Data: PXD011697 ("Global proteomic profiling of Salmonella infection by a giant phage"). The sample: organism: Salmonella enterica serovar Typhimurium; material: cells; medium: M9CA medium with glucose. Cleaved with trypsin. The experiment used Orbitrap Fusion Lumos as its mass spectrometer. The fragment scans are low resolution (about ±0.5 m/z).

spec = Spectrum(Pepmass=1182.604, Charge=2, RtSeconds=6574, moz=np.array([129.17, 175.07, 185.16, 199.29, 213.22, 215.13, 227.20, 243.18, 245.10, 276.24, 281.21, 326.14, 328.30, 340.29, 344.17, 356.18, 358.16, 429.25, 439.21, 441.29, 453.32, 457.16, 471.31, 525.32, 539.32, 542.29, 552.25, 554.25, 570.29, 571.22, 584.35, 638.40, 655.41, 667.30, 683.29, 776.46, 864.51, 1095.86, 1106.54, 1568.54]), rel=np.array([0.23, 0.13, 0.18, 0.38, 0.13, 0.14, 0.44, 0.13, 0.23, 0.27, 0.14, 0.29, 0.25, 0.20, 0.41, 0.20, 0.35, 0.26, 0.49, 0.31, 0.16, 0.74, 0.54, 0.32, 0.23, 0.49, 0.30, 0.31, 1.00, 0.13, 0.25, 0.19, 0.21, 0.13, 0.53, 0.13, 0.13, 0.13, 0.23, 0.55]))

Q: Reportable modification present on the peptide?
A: No modifications to list.

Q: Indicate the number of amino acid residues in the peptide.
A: It has 20 residues.

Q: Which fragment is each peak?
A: 175.07 -> y1 +R, 276.24 -> y2 +T, 864.51 -> y7, 1106.54 -> y9 +EL, 1568.54 -> y13, 227.20 -> b2 +LL, 356.18 -> b3 +E, 471.31 -> b4 +D, 570.29 -> b5 +V, 683.29 -> b6 +I, 453.32 -> b4-H2O, 552.25 -> b5-H2O, 199.29 -> a2, 328.30 -> a3, 542.29 -> a5, 655.41 -> a6, 571.22 -> b5 M+1

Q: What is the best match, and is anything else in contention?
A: LLEDVILPSYDELNTMLETR (very strong)

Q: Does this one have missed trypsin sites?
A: No missed cleavages.